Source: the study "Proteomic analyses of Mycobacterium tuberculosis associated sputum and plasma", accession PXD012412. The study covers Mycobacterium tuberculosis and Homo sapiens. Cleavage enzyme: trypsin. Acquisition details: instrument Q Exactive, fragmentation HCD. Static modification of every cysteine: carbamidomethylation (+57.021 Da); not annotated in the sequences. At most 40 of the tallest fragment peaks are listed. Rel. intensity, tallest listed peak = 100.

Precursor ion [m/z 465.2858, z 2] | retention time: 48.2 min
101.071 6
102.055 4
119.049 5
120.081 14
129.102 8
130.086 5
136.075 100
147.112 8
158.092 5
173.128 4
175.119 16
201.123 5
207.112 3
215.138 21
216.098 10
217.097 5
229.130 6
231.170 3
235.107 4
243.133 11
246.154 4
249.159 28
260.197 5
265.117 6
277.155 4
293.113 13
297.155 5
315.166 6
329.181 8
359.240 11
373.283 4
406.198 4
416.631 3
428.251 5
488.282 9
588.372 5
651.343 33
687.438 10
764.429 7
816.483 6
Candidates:
* IEVSQLLK (toss-up, 50%)
* LEVSQILK (toss-up, 50%)
Mass alone cannot separate the I and L versions.
Peak assignments (top candidate): immonium Q 101.071, immonium E 102.055, y1-18 129.102, y1-17 130.086, y1 147.112, a2 215.138, b2 243.133, y2 260.197, y3 373.283, y5 588.372, y6 687.438, y7 816.483
Probably mixed in: YLYEIAR [z=2] - y1 175.119, y2 246.154, b2 277.155, y3 359.240, y4 488.282, y5 651.343, y6 764.429